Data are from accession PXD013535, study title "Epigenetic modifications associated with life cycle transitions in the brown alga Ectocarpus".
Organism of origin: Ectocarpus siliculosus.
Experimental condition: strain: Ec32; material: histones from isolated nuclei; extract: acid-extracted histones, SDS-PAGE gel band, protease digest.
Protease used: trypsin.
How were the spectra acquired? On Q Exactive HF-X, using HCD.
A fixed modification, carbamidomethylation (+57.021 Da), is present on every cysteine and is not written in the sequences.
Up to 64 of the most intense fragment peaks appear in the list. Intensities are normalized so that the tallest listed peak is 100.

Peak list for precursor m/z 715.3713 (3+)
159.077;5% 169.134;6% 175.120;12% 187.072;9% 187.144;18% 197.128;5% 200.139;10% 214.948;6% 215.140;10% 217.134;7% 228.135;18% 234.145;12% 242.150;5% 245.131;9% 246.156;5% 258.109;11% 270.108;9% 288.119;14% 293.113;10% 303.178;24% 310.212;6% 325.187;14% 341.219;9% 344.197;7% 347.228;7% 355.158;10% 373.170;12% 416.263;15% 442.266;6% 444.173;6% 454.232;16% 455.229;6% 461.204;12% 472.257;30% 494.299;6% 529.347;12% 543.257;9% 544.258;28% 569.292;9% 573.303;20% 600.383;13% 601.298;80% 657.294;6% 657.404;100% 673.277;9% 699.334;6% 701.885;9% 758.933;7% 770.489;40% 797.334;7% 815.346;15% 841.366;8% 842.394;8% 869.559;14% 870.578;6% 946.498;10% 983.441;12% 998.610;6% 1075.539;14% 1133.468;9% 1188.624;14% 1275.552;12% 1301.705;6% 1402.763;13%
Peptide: AAPSGSDASAPAYEVLGALLGAR
Match confidence: secure, 99%
PTMs: none
Chemical formula: C93H150N26O32
Mass error: +0.5 ppm
Cleavages seen: 11 of 22
From protein: Mitochondrial Processing Peptidase alpha subunit (MPP, D8LCU2)
Location: 292-314
Precursor neutral mass: 2143.092 Da
Residues the ladder does not order: A1-A12
Explained peaks:
mz,ion
657.404,y7
770.489,y8
303.178,y3
416.263,y4
869.559,y9
600.383,y6
461.204,int. PAYE
529.347,y5
175.120,y1
983.441,b12
1275.552,b14
341.219,int. VLGA
998.610,y10
444.173,int. PSGSD
242.150,int. LGA
246.156,y2